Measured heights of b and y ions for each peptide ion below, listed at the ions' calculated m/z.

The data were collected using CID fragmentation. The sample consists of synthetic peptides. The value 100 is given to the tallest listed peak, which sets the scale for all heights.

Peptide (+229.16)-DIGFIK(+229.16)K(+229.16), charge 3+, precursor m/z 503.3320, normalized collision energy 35
345.197 52.98 b1+ | 367.270 18.01 y2++ | 376.276 25.00 y1+ | 423.812 17.00 y3++ | 458.281 20.00 b2+ |
515.303 7.00 b3+ | 525.857 64.01 y5++ | 566.860 30.00 b6++ | 582.399 100.00 y6++ | 662.371 18.99 b4+ |
733.534 7.00 y2+ | 775.455 7.00 b5+ | 846.618 2.00 y3+ | 993.686 1.00 y4+ | 1050.708 1.00 y5+

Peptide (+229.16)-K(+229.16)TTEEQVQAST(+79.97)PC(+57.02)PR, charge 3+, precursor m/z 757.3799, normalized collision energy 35
272.172 7.00 y2+ | 344.742 1.00 b2++ | 395.265 1.00 b3++ | 432.202 2.00 y3+ | 459.787 9.00 b4++ |
498.702 1.00 y8++ | 524.308 14.00 b5++ | 529.255 100.00 y4+ | 587.428 5.00 b1+ | 588.337 38.99 b6++ |
612.266 4.00 y10++ | 637.871 42.99 b7++ | 676.787 1.00 y11++ | 688.476 5.00 b2+ | 701.901 60.01 b8++ |
710.269 6.00 y5+ | 737.419 35.01 b9++ | 741.308 2.00 y12++ | 780.935 8.00 b10++ | 789.523 3.00 b3+ |
791.832 3.00 y13++ | 797.301 4.00 y6+ | 868.338 6.00 y7+ | 871.442 1.00 b11++ | 918.566 2.00 b4+ |
919.969 2.00 b12++ | 999.984 8.00 b13++ | 1047.609 3.00 b5+ | 1048.510 3.00 b14++ | 1095.465 3.00 y9+ |
1175.667 4.00 b6+ | 1274.736 6.00 b7+

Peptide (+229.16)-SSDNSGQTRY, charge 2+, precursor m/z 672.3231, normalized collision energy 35
317.202 100.00 b1+ | 519.261 66.65 b3+ | 581.786 33.33 b9++ | 825.385 66.65 y7+

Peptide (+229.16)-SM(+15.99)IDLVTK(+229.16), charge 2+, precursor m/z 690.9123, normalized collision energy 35
376.276 33.33 y1+ | 477.323 100.00 y2+ | 576.392 33.33 y3+ | 804.503 33.33 y5+ | 805.433 33.33 b5+ |
904.501 33.33 b6+

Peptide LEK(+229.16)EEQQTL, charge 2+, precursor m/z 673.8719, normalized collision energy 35
233.150 4.00 y2+ | 243.134 2.00 b2+ | 361.208 4.00 y3+ | 365.221 2.00 b4++ | 429.742 4.00 b5++ |
489.267 10.00 y4+ | 493.771 7.00 b6++ | 552.809 8.00 y7++ | 557.801 25.00 b7++ | 600.392 37.01 b3+ |
608.325 100.00 b8++ | 617.330 39.99 y8++ | 618.309 14.00 y5+ | 729.434 6.00 b4+ | 747.352 4.00 y6+ |
858.477 12.00 b5+ | 986.536 18.01 b6+ | 1104.610 2.00 y7+ | 1114.594 7.00 b7+

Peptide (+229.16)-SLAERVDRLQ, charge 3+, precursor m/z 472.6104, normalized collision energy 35
147.076 2.00 y1+ | 260.160 2.00 y2+ | 315.682 2.00 y5++ | 317.202 3.00 b1+ | 393.733 52.00 y6++ |
416.262 16.00 y3+ | 430.286 100.00 b2+ | 443.271 6.00 b6++ | 458.254 46.00 y7++ | 493.773 1.00 y8++ |
500.785 26.00 b7++ | 501.323 38.99 b3+ | 531.289 13.00 y4+ | 550.315 2.00 y9++ | 578.835 3.00 b8++ |
630.366 60.01 b4+ | 635.377 6.00 b9++

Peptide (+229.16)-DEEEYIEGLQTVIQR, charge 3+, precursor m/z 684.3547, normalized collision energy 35
258.169 3.12 y4++ | 303.178 31.24 y2+ | 345.197 68.71 b1+ | 372.722 18.74 y6++ | 416.262 100.00 y3+ |
429.264 21.87 y7++ | 457.775 12.50 y8++ | 474.240 6.25 b2+ | 515.330 40.60 y4+ | 578.838 28.11 y10++ |
603.282 28.11 b3+ | 616.378 59.34 y5+ | 660.370 28.11 y11++ | 724.891 15.62 y12++ | 732.325 25.00 b4+ |
744.436 53.11 y6+ | 853.933 25.00 y14++ | 857.520 9.37 y7+ | 895.388 34.36 b5+ | 914.542 37.49 y8+ |
1008.472 31.24 b6+ | 1043.584 9.37 y9+ | 1137.515 25.00 b7+ | 1194.536 25.00 b8+ | 1307.620 9.37 b9+

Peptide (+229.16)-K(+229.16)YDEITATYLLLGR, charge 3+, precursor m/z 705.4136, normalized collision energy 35
232.140 1.00 y2+ | 294.218 4.00 b1++ | 345.224 3.00 y3+ | 375.749 4.00 b2++ | 433.263 100.00 b3++ |
458.309 9.00 y4+ | 497.784 64.01 b4++ | 554.326 29.00 b5++ | 571.393 11.00 y5+ | 587.428 3.00 b1+ |
604.850 26.00 b6++ | 625.361 1.00 y11++ | 640.369 18.01 b7++ | 682.875 5.00 y12++ | 690.892 37.01 b8++ |
734.456 13.00 y6+ | 750.491 3.00 b2+ | 764.406 5.00 y13++ | 772.424 16.00 b9++ | 828.966 37.99 b10++ |
835.504 21.00 y7+ | 865.518 5.00 b3+ | 885.508 13.00 b11++ | 906.541 22.00 y8+ | 970.561 14.00 b13++ |
994.561 4.00 b4+ | 1007.588 31.01 y9+ | 1107.645 3.00 b5+ | 1120.672 11.00 y10+ | 1249.715 29.00 y11+ |
1279.730 1.00 b7+ | 1364.742 2.00 y12+ | 1527.805 2.00 y13+

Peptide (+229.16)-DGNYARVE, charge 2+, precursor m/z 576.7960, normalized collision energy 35
247.129 4.00 y2+ | 345.197 18.99 b1+ | 376.190 5.00 y6++ | 402.219 3.00 b2+ | 403.230 2.00 y3+ |
453.735 100.00 b6++ | 474.267 5.00 y4+ | 503.269 16.00 b7++ | 516.262 14.00 b3+ | 637.330 5.00 y5+ |
679.325 26.00 b4+ | 750.362 18.99 b5+ | 751.373 6.00 y6+ | 808.395 42.99 y7+ | 906.463 1.00 b6+

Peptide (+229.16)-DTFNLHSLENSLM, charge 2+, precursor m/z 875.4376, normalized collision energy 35
345.197 7.55 b1+ | 465.721 3.78 y8++ | 479.253 9.44 b6++ | 522.769 20.75 b7++ | 579.311 7.55 b8++ |
593.313 5.66 b3+ | 643.833 66.02 b9++ | 700.854 86.82 b10++ | 706.344 3.78 y6+ | 707.356 15.10 b4+ |
744.370 100.00 b11++ | 793.376 20.75 y7+ | 800.912 45.29 b12++ | 820.440 37.74 b5+ | 930.435 18.87 y8+ |
957.499 54.74 b6+ | 1043.519 5.66 y9+ | 1044.531 20.75 b7+ | 1157.562 16.98 y10+ | 1286.658 11.32 b9+ |
1405.678 5.66 y12+

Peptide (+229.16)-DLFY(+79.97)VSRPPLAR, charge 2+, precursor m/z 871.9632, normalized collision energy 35
345.197 36.01 b1+ | 359.240 2.00 y3+ | 398.743 2.00 y7++ | 448.277 2.00 y8++ | 456.293 4.00 y4+ |
458.281 14.00 b2+ | 553.346 100.00 y5+ | 569.792 2.00 y9++ | 595.794 1.00 b7++ | 605.350 21.00 b3+ |
643.326 4.00 y10++ | 644.320 1.00 b8++ | 692.847 2.00 b9++ | 699.868 42.99 y11++ | 709.447 14.00 y6+ |
749.389 8.00 b10++ | 784.907 11.00 b11++ | 796.479 16.00 y7+ | 848.379 23.00 b4+ | 895.547 10.00 y8+ |
947.448 14.00 b5+ | 1034.480 6.00 b6+ | 1138.577 23.00 y9+ | 1190.581 75.98 b7+ | 1285.645 17.00 y10+ |
1287.634 2.00 b8+ | 1398.729 35.01 y11+ | 1497.770 4.00 b10+ | 1568.807 11.00 b11+

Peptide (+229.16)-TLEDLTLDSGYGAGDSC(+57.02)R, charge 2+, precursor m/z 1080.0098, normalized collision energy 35
331.218 4.00 b1+ | 422.182 25.00 y3+ | 444.302 6.00 b2+ | 572.720 2.00 y11++ | 573.345 13.00 b3+ |
594.230 3.00 y5+ | 665.267 2.00 y6+ | 688.371 64.01 b4+ | 722.289 8.00 y7+ | 801.456 15.00 b5+ |
858.362 4.00 y16++ | 885.352 5.00 y8+ | 902.503 13.00 b6+ | 914.905 1.00 y17++ | 942.373 8.00 y9+ |
1015.587 14.00 b7+ | 1029.405 100.00 y10+ | 1130.614 75.00 b8+ | 1144.432 16.00 y11+ | 1217.646 4.00 b9+ |
1257.516 9.00 y12+ | 1274.668 4.00 b10+ | 1358.564 14.00 y13+ | 1437.731 6.00 b11+ | 1471.648 38.99 y14+ |
1494.753 3.00 b12+ | 1565.790 4.00 b13+ | 1586.675 9.00 y15+ | 1622.811 1.00 b14+ | 1715.718 3.00 y16+ |
1737.838 16.00 b15+ | 1828.802 4.00 y17+ | 1984.901 2.00 b17+

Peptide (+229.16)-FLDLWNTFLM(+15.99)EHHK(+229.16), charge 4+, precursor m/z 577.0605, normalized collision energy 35
188.642 1.00 y1++ | 257.171 1.00 y2++ | 325.700 2.00 y3++ | 376.276 11.00 y1+ | 377.239 4.00 b1+ |
390.222 2.00 y4++ | 396.213 4.00 y7+++ | 429.895 16.00 y8+++ | 463.739 17.00 y5++ | 467.910 21.00 y9+++ |
490.323 4.00 b2+ | 513.335 4.00 y2+ | 520.281 50.98 y6++ | 529.936 18.99 y10+++ | 567.631 4.00 y11+++ |
593.816 60.99 y7++ | 605.350 22.00 b3+ | 605.973 10.00 y12+++ | 644.339 64.99 y8++ | 650.394 3.00 y3+ |
701.361 100.00 y9++ | 718.434 95.02 b4+ | 794.401 7.00 y10++ | 904.513 20.00 b5+ | 1018.556 5.00 b6+ |
1119.604 1.00 b7+

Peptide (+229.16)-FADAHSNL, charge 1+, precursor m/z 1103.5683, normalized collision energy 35
377.239 6.00 b1+ | 448.276 8.00 b2+ | 470.236 3.00 y4+ | 541.273 3.00 y5+ | 563.303 100.00 b3+ |
634.340 32.01 b4+ | 656.300 4.00 y6+ | 727.337 5.00 y7+ | 771.399 34.01 b5+ | 858.431 18.01 b6+ |
972.474 13.00 b7+